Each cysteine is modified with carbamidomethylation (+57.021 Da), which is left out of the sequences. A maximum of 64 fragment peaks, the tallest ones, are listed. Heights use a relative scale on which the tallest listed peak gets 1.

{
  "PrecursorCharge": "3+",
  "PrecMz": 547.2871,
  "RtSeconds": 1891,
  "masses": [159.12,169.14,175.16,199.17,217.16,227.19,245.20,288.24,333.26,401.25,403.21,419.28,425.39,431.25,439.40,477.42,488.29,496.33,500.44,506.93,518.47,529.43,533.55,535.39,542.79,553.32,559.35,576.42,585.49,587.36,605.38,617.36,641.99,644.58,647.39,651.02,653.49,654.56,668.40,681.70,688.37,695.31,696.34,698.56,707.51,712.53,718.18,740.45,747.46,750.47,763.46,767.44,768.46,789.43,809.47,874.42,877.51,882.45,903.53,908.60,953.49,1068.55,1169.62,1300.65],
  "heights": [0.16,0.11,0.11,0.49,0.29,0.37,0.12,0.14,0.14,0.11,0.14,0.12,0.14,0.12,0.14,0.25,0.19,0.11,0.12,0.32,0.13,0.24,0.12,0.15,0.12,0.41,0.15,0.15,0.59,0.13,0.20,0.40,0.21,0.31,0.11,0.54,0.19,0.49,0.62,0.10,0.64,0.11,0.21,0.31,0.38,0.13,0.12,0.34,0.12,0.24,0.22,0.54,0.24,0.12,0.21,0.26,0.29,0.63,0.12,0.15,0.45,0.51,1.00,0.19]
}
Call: IIIMTDADVDGAHIR
P(correct): 80%
Other candidates: LILMTDADVDGAHIR [20%]
Observed mass: 1638.839 Da
Fragment matches under the best match:
| m/z | ion |
|---|---|
| 175.16 | y1 +R |
| 288.24 | y2 +I |
| 425.39 | y3 +H |
| 496.33 | y4 +A |
| 553.32 | y5 +G |
| 668.40 | y6 +D |
| 767.44 | y7 +V |
| 882.45 | y8 +D |
| 953.49 | y9 +A |
| 477.42 | y9²⁺ |
| 1068.55 | y10 +D |
| 1169.62 | y11 +T |
| 585.49 | y11²⁺ |
| 1300.65 | y12 +M |
| 651.02 | y12²⁺ |
| 707.51 | y13²⁺ +I |
| 227.19 | b2 +II |
| 576.42 | y11-H2O²⁺ |
| 641.99 | y12-H2O²⁺ |
| 740.45 | b7-H2O |
| 199.17 | a2 |
| 768.46 | y7 iso1 |

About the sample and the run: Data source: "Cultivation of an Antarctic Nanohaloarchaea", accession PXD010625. Peptides were produced with trypsin as the protease. Acquisition was done on Orbitrap Fusion Lumos. MS2 resolution: low (0.5 m/z tolerance).